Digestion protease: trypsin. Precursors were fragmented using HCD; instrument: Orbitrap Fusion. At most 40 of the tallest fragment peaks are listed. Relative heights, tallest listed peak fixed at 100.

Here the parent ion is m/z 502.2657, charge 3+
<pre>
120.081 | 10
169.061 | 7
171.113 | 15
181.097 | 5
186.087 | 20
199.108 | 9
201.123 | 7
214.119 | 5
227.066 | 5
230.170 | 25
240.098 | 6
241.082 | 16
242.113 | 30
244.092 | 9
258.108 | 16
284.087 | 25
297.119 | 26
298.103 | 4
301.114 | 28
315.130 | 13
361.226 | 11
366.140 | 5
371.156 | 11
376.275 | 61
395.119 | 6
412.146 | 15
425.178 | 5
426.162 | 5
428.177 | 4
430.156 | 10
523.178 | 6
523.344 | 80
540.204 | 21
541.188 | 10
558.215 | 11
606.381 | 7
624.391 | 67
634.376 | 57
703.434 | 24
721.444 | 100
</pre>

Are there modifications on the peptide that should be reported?
Yes. To report: acetylation on the N-terminus and a TMT 6/10/11-plex tag on K11.

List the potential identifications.
(+42.01)-AQEGQDIPTFK(+229.16), probability 0.99

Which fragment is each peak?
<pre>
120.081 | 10 imm(F)
169.061 | 7 ?
171.113 | 15 internal PT-CO
181.097 | 5 internal PT-H2O
186.087 | 20 internal GQ
199.108 | 9 internal PT
201.123 | 7 ?
214.119 | 5 a2
227.066 | 5 ?
230.170 | 25 cleaved tag
240.098 | 6 internal QE-H2O
241.082 | 16 ?
242.113 | 30 b2
244.092 | 9 internal QD
258.108 | 16 internal QE
284.087 | 25 ?
297.119 | 26 internal QEG-H2O
298.103 | 4 ?
301.114 | 28 internal GQD
315.130 | 13 internal QEG
361.226 | 11 y4^2+
366.140 | 5 ?
371.156 | 11 b3
376.275 | 61 y1
395.119 | 6 ?
412.146 | 15 ?
425.178 | 5 ?
426.162 | 5 ?
428.177 | 4 b4
430.156 | 10 internal EGQD
523.178 | 6 ?
523.344 | 80 y2
540.204 | 21 ?
541.188 | 10 ?
558.215 | 11 ?
606.381 | 7 y3-H2O
624.391 | 67 y3
634.376 | 57 ?
703.434 | 24 y4-H2O
721.444 | 100 y4
</pre>